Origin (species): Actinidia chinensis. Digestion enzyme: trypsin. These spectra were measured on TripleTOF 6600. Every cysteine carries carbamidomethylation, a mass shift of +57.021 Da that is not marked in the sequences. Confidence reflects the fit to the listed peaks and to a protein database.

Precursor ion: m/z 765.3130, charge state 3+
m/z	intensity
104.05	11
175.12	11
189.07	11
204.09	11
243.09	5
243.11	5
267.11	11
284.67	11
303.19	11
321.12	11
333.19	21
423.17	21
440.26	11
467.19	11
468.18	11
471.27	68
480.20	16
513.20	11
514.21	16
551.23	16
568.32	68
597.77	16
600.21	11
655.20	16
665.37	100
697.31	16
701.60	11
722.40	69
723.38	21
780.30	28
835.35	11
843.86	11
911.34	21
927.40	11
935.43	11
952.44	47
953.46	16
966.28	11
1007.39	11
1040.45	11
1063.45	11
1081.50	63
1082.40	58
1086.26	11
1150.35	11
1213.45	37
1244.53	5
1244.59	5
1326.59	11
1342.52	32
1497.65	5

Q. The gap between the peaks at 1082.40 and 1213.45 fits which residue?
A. The match is methionine (M): gap 131.05, residue mass 131.04.

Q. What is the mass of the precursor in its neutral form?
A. 2292.917 Da, i.e. (m/z − 1.00728) × 3.

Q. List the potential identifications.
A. MYQGAGGDMGGGMEDDGPPPAGAR (secure)

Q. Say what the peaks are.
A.
y7+ 665.37
y8+ 722.40
y5+ 471.27
y6+ 568.32
y11+ 1081.50
b12+ 1082.40
y10+ 952.44
b13+ 1213.45
b8+ 780.30
y7++ 333.19
b3+ 423.17
b9+ 911.34
b5+ 551.23
y12-H2O++ 597.77
b11-H2O+ 1007.39
y1+ 175.12
int. MG 189.07
a2+ 267.11
y6++ 284.67
y18-NH3++ 835.35
y18++ 843.86
y10-NH3+ 935.43
y14+ 1326.59